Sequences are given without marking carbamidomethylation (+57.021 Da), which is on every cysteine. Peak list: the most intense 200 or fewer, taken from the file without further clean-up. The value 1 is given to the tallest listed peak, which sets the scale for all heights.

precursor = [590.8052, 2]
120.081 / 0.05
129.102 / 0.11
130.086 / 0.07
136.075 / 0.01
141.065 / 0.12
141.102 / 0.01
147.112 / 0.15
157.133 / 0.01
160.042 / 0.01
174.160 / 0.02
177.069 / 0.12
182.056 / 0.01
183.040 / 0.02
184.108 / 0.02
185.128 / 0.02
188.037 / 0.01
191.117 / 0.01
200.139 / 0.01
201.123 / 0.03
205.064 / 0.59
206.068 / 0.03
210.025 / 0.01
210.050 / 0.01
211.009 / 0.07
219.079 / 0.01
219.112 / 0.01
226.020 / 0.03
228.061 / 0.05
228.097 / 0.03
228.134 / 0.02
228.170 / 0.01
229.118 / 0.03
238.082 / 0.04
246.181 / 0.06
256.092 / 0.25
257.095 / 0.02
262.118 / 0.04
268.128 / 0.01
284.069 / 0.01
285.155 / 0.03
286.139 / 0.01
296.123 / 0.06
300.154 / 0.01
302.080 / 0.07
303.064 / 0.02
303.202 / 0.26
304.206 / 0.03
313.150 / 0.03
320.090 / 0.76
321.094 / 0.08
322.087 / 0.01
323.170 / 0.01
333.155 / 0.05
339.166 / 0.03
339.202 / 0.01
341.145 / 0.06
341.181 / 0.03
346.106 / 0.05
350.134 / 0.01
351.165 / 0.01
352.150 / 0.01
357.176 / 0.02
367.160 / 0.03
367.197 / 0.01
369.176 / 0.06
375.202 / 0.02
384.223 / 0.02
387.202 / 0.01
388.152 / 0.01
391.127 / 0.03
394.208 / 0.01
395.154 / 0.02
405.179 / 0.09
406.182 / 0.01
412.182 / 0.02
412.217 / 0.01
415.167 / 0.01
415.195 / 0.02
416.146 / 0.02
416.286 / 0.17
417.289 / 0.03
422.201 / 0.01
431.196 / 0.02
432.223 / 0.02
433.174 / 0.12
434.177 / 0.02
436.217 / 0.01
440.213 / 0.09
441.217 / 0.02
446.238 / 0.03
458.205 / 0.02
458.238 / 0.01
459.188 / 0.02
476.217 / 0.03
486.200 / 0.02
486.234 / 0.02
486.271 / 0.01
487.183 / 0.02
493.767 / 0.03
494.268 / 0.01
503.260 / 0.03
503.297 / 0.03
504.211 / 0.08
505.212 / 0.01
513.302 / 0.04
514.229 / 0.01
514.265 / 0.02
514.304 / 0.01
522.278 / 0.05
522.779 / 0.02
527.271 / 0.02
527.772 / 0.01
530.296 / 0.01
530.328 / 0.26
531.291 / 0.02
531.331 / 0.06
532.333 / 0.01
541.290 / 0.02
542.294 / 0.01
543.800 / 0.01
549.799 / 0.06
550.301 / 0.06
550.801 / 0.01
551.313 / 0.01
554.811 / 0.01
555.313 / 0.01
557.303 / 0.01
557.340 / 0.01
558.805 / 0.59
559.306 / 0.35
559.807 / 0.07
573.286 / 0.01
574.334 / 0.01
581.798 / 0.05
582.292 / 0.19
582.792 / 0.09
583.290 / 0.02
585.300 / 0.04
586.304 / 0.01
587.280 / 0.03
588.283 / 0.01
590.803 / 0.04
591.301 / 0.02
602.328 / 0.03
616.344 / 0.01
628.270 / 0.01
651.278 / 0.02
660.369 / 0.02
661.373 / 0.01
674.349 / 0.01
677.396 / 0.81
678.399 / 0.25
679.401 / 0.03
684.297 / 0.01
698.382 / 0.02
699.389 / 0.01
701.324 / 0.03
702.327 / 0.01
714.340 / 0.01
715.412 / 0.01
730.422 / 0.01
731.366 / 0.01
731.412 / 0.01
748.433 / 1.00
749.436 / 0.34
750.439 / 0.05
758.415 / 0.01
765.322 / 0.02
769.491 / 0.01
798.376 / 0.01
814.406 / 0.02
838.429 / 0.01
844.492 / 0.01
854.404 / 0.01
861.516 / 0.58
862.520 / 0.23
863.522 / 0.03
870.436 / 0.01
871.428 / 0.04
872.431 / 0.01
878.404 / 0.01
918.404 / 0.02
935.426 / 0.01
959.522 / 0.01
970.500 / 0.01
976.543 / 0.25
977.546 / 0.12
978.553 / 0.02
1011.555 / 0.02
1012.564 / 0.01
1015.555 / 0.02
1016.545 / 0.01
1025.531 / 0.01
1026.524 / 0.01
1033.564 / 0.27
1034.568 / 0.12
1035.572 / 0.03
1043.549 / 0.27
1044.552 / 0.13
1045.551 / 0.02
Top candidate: M(+15.99)GDLAFNLGVK, very high, 99%
Chemical formula: C52H85N13O16S | From protein: Glucan 1,3-beta-glucosidase BGL2 (BGL2, Q5AMT2) | Precursor neutral mass: 1179.596 Da | Cleavage: one end was not made by the enzyme | Order not shown by the fragments: none
Peak identities:
| m/z | ion |
|---|---|
| 147.112 | y1 |
| 246.181 | y2 |
| 303.202 | y3 |
| 416.286 | y4 |
| 530.328 | y5 |
| 677.396 | y6 |
| 339.202 | y6(2+) |
| 748.433 | y7 |
| 861.516 | y8 |
| 976.543 | y9 |
| 1033.564 | y10 |
| 205.064 | b2 |
| 320.090 | b3 |
| 433.174 | b4 |
| 504.211 | b5 |
| 651.278 | b6 |
| 765.322 | b7 |
| 878.404 | b8 |
| 935.426 | b9 |
| 129.102 | y1-H2O |
| 130.086 | y1-NH3 |
| 228.170 | y2-H2O |
| 513.302 | y5-NH3 |
| 660.369 | y6-NH3 |
| 731.412 | y7-NH3 |
| 844.492 | y8-NH3 |
| 959.522 | y9-NH3 |
| 1015.555 | y10-H2O |
| 1016.545 | y10-NH3 |
| 141.065 | b2-CH4SO |
| 256.092 | b3-CH4SO |
| 302.080 | b3-H2O |
| 369.176 | b4-CH4SO |
| 415.167 | b4-H2O |
| 440.213 | b5-CH4SO |
| 486.200 | b5-H2O |
| 587.280 | b6-CH4SO |
| 701.324 | b7-CH4SO |
| 814.406 | b8-CH4SO |
| 871.428 | b9-CH4SO |
| 918.404 | b9-NH3 |
| 970.500 | b10-CH4SO |
| 177.069 | a2 |
| 405.179 | a4 |
| 476.217 | a5 |
| 558.805 | precursor-CH4SO(2+) |
| 581.798 | precursor-H2O(2+) |
| 582.292 | precursor-NH3(2+) |
| 590.803 | precursor(2+) |
| 157.133 | internal-LA-CO |
| 185.128 | internal-LA |
| 191.117 | internal-AF-CO |
| 200.139 | internal-NL-CO |
| 201.123 | internal-DL-CO |
| 219.112 | internal-AF |
| 228.134 | internal-NL |
| 229.118 | internal-DL |
| 262.118 | internal-FN |
| 285.155 | internal-NLG |
| 286.139 | internal-GDL |
| 300.154 | internal-DLA |
| 333.155 | internal-AFN |
| 357.176 | internal-GDLA |
| 375.202 | internal-FNL |
| 384.223 | internal-NLGV |
| 432.223 | internal-FNLG |
| 446.238 | internal-LAFN |
| 120.081 | immonium F |
| 206.068 | b2+i |
| 257.095 | b3-CH4SO+i |
| 304.206 | y3+i |
| 321.094 | b3+i |
| 406.182 | a4+i |
| 417.289 | y4+i |
| 434.177 | b4+i |
| 441.217 | b5-CH4SO+i |
| 505.212 | b5+i |
| 514.304 | y5-NH3+i |
| 531.331 | y5+i |
| 532.333 | y5+2i |
| 559.306 | precursor-CH4SO(2+)+i |
| 559.807 | precursor-CH4SO(2+)+2i |
| 582.792 | precursor-NH3(2+)+i |
| 583.290 | precursor-NH3(2+)+2i |
| 588.283 | b6-CH4SO+i |
| 591.301 | precursor(2+)+i |
| 661.373 | y6-NH3+i |
| 678.399 | y6+i |
| 679.401 | y6+2i |
| 702.327 | b7-CH4SO+i |
| 749.436 | y7+i |
| 750.439 | y7+2i |
| 862.520 | y8+i |
| 863.522 | y8+2i |
| 872.431 | b9-CH4SO+i |
| 977.546 | y9+i |
| 978.553 | y9+2i |
| 1034.568 | y10+i |
| 1035.572 | y10+2i |

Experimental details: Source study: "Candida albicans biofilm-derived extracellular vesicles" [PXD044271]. Sample from Candida albicans. Experimental condition: strain: SC5314; material: biofilm-derived extracellular vesicles; medium: RPMI 1640 with HEPES; time: 48 h biofilm growth. Digested with trypsin. Data acquired on Q Exactive HF.